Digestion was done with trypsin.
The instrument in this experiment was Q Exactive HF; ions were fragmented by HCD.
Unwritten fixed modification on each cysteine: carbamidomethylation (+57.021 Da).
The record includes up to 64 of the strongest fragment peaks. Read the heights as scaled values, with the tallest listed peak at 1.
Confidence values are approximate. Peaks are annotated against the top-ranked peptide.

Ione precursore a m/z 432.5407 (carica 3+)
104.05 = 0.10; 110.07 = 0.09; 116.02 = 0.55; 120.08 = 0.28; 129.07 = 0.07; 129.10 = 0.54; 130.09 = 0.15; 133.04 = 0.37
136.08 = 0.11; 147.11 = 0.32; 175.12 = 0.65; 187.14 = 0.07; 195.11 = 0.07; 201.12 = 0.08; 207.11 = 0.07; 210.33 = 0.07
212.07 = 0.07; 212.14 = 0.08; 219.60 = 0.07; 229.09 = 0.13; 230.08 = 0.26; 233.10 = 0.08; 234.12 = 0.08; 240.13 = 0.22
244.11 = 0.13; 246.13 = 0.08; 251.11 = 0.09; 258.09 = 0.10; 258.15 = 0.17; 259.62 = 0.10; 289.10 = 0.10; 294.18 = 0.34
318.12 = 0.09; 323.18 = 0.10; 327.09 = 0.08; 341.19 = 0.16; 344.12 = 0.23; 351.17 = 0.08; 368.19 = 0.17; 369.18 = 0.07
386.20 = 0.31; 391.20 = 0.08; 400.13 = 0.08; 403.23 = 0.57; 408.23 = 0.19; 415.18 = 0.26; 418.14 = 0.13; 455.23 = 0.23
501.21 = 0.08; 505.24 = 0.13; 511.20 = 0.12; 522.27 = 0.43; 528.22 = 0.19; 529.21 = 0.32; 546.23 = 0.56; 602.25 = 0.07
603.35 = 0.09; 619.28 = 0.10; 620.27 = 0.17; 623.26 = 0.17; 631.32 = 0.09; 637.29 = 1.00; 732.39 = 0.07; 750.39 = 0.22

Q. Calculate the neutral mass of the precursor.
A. It comes to 1294.600 Da, via (m/z − 1.00728) × 3.

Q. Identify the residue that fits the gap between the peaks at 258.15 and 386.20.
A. The difference is 128.05, which corresponds to glutamine (Q), residue mass 128.06.

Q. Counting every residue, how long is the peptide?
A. Residue count: 10.

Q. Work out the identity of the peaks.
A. 637.29 is y5 | 546.23 is b4 | 129.10 is y1-H2O | 522.27 is y4 | 133.04 is imm. C(cam) | 294.18 is y2 | 529.21 is b4-NH3 | 147.11 is y1 | 386.20 is b3 | 120.08 is imm. F | 230.08 is internal DN | 344.12 is internal DNN | 240.13 is b2-H2O | 408.23 is y3 | 528.22 is b4-H2O | 258.15 is b2 | 368.19 is b3-H2O | 620.27 is y5-NH3 | 130.09 is y1-NH3 | 505.24 is y4-NH3 | 229.09 is internal NN | 418.14 is internal EQC | 289.10 is internal QC | 619.28 is y5-H2O | 391.20 is y3-NH3 | 400.13 is internal EQC-H2O | 369.18 is b3-NH3

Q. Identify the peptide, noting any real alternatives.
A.
#1 KEQCLDNNFK: 98%

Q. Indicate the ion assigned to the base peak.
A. That's y5 at m/z 637.29, in other words the last 5 residues (DNNFK), charge 1+.

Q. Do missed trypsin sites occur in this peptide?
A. Total missed: 1 (after K1).